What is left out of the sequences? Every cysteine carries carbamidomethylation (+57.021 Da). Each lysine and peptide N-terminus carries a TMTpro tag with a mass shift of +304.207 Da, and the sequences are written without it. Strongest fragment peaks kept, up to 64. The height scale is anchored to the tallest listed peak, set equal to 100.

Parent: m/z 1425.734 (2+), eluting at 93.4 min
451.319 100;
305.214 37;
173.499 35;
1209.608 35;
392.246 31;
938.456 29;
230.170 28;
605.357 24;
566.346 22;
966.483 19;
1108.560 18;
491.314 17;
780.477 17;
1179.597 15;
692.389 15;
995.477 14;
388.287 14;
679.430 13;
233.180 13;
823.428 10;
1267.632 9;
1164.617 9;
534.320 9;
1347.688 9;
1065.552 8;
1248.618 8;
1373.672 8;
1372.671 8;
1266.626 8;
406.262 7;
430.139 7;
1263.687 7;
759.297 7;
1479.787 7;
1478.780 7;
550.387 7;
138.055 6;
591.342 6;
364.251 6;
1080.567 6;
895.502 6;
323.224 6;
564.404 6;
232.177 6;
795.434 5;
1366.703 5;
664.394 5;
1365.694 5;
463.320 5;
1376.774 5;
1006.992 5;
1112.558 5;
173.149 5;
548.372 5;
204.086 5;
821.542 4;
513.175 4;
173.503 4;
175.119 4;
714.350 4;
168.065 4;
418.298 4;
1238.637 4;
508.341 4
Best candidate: SVNSMDGLASVLYPGCDTLDK (firm)
PTMs: only the fixed ones
Elemental formula: C110[13C]14H202N26[15N]4O41S2
Theoretical neutral mass: 2849.4436 Da
Share of listed intensity explained: 67%
Bonds covered: 19 of 20
Source protein: Fatty acid CoA ligase Acsl3 (Acsl3, Q63151)
Residues the ladder does not order: G15-C16
Fragment assignments:
whole tag: 305.214
a1: 364.251
b1: 392.246
int(PGCD): 430.139
y1: 451.319
a2: 463.320
b2: 491.314
y2: 566.346
b3: 605.357
a4: 664.394
y3: 679.430
b4: 692.389
y4: 780.477
a5: 795.434
b5: 823.428
y5: 895.502
b6: 938.456
b7: 995.477
a8: 1080.567
b8: 1108.560
y7: 1112.558
b9: 1179.597
y8: 1209.608
a10: 1238.637
b10-H2O: 1248.618
b10: 1266.626
b10 13C: 1267.632
b11-H2O: 1347.688
b11: 1365.694
b11 13C: 1366.703
y9: 1372.671
y9 13C: 1373.672
b12: 1478.780
b12 13C: 1479.787

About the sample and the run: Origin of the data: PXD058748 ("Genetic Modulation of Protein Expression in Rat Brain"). Sample source (organism): Rattus norvegicus. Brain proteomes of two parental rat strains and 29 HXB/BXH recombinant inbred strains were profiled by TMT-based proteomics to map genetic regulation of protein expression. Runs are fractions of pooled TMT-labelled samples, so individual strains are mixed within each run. Sample details: material: whole brain. Enzyme: trypsin. These are HCD spectra acquired on Orbitrap Fusion.